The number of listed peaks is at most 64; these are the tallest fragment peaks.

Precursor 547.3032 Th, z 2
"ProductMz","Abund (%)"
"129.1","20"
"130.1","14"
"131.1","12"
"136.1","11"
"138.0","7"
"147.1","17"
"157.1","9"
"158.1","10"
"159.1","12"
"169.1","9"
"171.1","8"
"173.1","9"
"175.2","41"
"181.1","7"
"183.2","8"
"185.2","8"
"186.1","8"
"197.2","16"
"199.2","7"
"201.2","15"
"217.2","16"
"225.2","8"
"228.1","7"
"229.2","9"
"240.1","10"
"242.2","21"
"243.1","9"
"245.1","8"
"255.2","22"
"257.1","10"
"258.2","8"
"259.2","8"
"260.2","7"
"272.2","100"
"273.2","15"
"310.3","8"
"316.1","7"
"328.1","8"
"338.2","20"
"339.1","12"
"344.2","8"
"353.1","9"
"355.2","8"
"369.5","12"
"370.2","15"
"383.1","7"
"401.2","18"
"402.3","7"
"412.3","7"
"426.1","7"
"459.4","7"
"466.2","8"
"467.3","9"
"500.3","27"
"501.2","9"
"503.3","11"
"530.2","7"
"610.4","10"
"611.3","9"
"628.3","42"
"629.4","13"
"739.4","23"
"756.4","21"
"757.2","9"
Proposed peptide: [Gln->pyro-Glu]-QILQQVEPR (secure)
Elemental formula: C48H80N14O15
Mass error: -0.8 ppm
Intensity explained: 48%
Protein match: NFX1-type zinc finger-containing protein 1 (Znfx1, Q8R151)
Position in protein: 986-994
Taxon: Mus musculus
Measured neutral mass: 1092.592 Da
Order not fixed by the main ion series: Q1-I2
Identified fragments: 272.2 [y2]; 628.3 [y5]; 175.2 [y1]; 500.3 [y4]; 739.4 [y6-17]; 255.2 [y2-17]; 756.4 [y6]; 338.2 [b3]; 401.2 [y3]; 197.2 [a2]; 629.4 [y5 iso1]; 610.4 [y5-18]; 158.1 [y1-17]; 757.2 [y6 iso1]; 501.2 [y4 iso1]; 310.3 [a3]; 225.2 [b2]; 466.2 [b4]; 383.1 [y3-18]

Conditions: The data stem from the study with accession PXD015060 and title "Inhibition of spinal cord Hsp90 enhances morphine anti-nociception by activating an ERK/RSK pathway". Source organism: Mus musculus. Acquired on Orbitrap Fusion Lumos. The fragment scans are low resolution (about ±0.5 m/z).